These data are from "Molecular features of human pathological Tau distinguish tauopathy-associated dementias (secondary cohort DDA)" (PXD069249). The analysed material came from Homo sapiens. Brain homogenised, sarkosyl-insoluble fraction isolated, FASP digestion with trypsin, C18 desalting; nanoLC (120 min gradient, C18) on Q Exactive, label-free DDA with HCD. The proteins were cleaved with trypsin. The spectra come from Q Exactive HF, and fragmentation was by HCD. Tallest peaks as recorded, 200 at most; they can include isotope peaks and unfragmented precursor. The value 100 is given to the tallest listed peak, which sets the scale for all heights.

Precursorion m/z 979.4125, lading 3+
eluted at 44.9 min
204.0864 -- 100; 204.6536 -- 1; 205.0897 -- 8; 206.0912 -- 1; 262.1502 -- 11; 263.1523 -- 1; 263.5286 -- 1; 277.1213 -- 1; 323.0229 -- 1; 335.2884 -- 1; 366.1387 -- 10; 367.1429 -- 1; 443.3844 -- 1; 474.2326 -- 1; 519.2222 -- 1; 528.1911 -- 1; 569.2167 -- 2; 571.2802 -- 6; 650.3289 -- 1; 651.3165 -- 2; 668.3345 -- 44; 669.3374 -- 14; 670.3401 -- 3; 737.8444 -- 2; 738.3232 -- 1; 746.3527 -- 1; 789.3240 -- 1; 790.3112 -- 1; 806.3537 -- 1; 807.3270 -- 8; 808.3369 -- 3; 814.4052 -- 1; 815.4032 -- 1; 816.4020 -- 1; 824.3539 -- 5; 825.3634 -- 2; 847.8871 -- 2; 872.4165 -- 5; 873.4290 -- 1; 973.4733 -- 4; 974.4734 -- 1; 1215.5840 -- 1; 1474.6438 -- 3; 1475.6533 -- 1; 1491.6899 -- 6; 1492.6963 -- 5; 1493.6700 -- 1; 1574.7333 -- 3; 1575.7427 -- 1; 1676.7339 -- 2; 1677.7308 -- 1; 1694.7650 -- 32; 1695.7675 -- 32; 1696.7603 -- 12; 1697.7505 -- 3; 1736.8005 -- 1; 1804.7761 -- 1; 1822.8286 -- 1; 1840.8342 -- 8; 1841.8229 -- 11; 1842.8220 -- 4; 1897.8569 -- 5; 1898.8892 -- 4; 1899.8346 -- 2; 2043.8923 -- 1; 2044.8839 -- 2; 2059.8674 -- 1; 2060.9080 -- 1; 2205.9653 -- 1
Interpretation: FEN(HexNAc4Hex3Fuc1)QTGFPPPDSR
Probability correct: 90%
Mods: an N-glycan of composition HexNAc4Hex3Fuc1 on N3; Elemental formula: C122H186N22O61; Precursor error: +0.9 ppm; Matched intensity: 90%; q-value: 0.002; Species: Homo sapiens; Measured neutral mass: 2935.216 Da; Order taken from the database: F1-Q4, P10-D11, S12-R13
Peak assignments: 262.1502 = y2 | 474.2326 = y4 | 571.2802 = y5 | 668.3345 = y6 | 815.4032 = y7 | 872.4165 = y8 | 973.4733 = y9 | 519.2222 = b4 | 824.3539 = b7 | 651.3165 = y6-NH3 | 807.3270 = b7-NH3 | 204.0864 = HexNAc oxonium | 366.1387 = HexHexNAc oxonium | 847.8871 = Y1(2+) | 1491.6899 = Y0 | 1694.7650 = Y1 | 1840.8342 = Y1+Fuc | 1897.8569 = Y2 | 2059.8674 = Y3 | 205.0897 = HexNAc oxonium M+1 | 206.0912 = HexNAc oxonium M+2 | 263.1523 = y2 M+1 | 367.1429 = HexHexNAc oxonium M+1 | 669.3374 = y6 M+1 | 670.3401 = y6 M+2 | 808.3369 = b7-NH3 M+1 | 816.4020 = y7 M+1 | 825.3634 = b7 M+1 | 974.4734 = y9 M+1 | 1492.6963 = Y0 M+1 | 1695.7675 = Y1 M+1 | 1696.7603 = Y1 M+2 | 1697.7505 = Y1 M+3 | 1841.8229 = Y1+Fuc M+1 | 1842.8220 = Y1+Fuc M+2